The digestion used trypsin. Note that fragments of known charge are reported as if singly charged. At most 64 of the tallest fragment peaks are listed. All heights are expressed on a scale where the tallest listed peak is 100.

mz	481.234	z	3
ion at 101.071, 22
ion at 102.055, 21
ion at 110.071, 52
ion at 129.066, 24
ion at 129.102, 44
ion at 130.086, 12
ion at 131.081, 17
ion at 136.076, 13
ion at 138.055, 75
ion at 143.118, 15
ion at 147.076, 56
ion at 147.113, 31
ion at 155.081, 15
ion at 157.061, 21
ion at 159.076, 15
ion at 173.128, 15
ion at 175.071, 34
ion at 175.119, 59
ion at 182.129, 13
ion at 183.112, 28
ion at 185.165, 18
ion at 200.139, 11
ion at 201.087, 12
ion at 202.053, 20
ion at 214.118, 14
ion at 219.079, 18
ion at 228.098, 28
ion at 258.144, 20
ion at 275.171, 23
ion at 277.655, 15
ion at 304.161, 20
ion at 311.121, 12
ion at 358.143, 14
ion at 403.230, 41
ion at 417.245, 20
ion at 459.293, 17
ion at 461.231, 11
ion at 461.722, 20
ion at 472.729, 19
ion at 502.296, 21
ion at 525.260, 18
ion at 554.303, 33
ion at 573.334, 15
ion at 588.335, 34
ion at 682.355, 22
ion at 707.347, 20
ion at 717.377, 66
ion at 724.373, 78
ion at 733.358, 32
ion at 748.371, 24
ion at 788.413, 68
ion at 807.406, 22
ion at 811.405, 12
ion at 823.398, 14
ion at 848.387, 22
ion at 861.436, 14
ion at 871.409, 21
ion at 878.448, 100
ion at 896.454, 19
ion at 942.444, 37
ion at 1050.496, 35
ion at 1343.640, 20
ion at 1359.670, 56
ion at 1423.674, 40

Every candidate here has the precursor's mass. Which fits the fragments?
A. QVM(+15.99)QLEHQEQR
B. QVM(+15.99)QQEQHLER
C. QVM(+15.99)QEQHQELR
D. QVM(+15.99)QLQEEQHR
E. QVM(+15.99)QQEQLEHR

Option B, QVM(+15.99)QQEQHLER. Matching the b and y ions to the spectrum gives 1 for A, 7 for B, 3 for C, 1 for D and 5 for E.

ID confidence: very strong, 99%
What each peak is:
m/z 101.071: a1+
m/z 102.055: immonium E
m/z 110.071: immonium H
m/z 175.119: y1+
m/z 200.139: a2+
m/z 277.655: y4++
m/z 304.161: y2+
m/z 358.143: b3-NH3+
m/z 417.245: y3+
m/z 461.231: y7-H2O++
m/z 461.722: y7-NH3++
m/z 525.260: y8-H2O++
m/z 554.303: y4+
m/z 682.355: y5+
m/z 811.405: y6+
m/z 1050.496: y8-NH3+